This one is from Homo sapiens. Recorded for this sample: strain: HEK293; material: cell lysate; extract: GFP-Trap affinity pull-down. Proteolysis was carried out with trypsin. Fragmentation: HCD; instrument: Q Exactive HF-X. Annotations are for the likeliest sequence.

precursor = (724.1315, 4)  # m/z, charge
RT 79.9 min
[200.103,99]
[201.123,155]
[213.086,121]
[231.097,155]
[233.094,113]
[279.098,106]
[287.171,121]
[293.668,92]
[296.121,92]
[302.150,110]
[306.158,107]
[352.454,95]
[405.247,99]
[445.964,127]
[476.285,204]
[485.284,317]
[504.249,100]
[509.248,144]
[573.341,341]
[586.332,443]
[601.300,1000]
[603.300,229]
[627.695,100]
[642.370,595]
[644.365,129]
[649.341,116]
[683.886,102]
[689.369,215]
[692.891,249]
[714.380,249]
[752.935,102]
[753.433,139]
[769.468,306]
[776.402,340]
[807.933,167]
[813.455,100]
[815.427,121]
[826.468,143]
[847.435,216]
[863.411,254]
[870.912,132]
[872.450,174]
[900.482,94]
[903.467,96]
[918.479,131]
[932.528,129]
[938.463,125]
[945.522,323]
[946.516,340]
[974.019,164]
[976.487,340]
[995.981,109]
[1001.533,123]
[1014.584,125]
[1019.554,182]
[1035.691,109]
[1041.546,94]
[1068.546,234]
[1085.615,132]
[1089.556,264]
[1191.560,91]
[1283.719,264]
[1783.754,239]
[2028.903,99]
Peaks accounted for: 642.370 [y11++], 573.341 [b6], 769.468 [b8], 1283.719 [y11], 692.891 [y12++], 476.285 [b5], 1019.554 [b10], 872.450 [y15++], 807.933 [y14++], 1085.615 [y9], 932.528 [b9], 1014.584 [y8], 1001.533 [b10-H2O], 683.886 [y12-H2O++], 405.247 [int PPPL]
Matches:
1. APPPLPPVYSMETETPTAEDIQLLKR, strong, 90%
Mods: none
Bonds covered: 11 of 25
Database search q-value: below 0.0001
Protein: Serine/threonine-protein phosphatase 2A 56 kDa regulatory subunit delta isoform (PPP2R5D, Q14738)
Position in protein: 524-549
Species: Homo sapiens
Probably co-isolated: AAGYDLYSAYDYTIPPMEK/3 at m/z 723.33, with 200.103 [b3], 504.249 [y4], 601.300 [y5], 714.380 [y6], 815.427 [y7]